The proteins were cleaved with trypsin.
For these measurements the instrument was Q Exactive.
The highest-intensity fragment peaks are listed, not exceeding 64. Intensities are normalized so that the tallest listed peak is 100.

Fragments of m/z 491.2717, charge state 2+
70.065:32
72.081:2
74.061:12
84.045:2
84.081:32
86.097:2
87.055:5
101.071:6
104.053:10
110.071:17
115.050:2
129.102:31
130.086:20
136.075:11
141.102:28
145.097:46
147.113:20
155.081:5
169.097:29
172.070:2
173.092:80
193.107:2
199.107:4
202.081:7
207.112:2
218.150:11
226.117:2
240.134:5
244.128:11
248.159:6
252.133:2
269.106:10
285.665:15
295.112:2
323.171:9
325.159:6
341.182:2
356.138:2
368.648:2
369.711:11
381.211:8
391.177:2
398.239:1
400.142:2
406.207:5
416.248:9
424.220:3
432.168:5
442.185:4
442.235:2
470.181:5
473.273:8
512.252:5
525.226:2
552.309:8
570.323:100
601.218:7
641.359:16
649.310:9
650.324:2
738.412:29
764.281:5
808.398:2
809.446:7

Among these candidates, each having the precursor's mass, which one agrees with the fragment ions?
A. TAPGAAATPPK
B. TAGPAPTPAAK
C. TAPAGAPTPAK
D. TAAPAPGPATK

D, i.e. TAAPAPGPATK. b and y ions matched: 3 for A, 4 for B, 7 for C and 13 for D.

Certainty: very strong, 99%
Peak labels: 70.065 immonium P, 74.061 a1, 84.081 immonium K-NH3, 129.102 y1-H2O, 130.086 y1-NH3, 141.102 internal AP-CO, 145.097 a2, 147.113 y1, 155.081 b2-H2O, 169.097 internal AP, 173.092 b2, 226.117 b3-H2O, 240.134 internal AAP, 244.128 b3, 248.159 y2, 252.133 internal PGP, 285.665 y6^2+, 323.171 b4-H2O, 341.182 b4, 369.711 y8^2+, 398.239 y4-H2O, 416.248 y4, 424.220 internal PGPAT, 473.273 y5, 552.309 y6-H2O, 570.323 y6, 641.359 y7, 738.412 y8, 809.446 y9
Probable co-eluting peptide: GGSMHMYAK [z=2] - 115.050 b2, 202.081 b3, 218.150 y2, 381.211 y3, 470.181 b5, 512.252 y4, 601.218 b6, 649.310 y5, 764.281 b7